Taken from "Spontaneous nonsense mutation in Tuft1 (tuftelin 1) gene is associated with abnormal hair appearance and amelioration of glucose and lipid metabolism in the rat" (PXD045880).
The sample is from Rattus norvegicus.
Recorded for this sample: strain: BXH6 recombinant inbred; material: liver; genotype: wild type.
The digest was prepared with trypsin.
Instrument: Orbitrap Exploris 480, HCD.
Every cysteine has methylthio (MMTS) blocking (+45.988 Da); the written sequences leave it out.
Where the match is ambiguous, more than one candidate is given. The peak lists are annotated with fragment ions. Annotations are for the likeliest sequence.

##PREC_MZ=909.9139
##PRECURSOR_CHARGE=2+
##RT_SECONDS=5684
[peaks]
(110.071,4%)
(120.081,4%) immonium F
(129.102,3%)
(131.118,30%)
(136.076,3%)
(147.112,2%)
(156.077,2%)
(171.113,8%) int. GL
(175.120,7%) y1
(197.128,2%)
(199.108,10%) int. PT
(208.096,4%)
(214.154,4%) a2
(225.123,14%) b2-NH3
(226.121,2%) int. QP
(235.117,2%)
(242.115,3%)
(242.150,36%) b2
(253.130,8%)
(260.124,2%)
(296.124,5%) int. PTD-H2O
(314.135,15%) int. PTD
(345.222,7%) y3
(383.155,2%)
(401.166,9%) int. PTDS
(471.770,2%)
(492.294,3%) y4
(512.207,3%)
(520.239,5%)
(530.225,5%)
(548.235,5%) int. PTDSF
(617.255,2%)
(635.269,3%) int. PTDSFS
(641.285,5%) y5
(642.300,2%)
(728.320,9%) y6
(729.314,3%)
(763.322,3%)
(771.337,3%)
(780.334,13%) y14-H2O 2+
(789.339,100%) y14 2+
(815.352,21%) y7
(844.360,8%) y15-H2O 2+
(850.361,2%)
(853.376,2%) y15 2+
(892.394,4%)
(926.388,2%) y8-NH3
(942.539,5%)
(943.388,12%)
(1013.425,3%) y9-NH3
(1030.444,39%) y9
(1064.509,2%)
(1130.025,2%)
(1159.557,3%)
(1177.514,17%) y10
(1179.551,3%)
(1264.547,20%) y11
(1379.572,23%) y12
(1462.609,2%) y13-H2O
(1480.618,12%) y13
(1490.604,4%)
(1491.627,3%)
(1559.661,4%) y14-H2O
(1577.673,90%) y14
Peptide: LQPTDSFSQSSCFGLR (0.99)
Modifications: only the fixed ones | Chemical formula: C77H119N21O26S2 | Error: +3.1 ppm | Matched intensity: 79%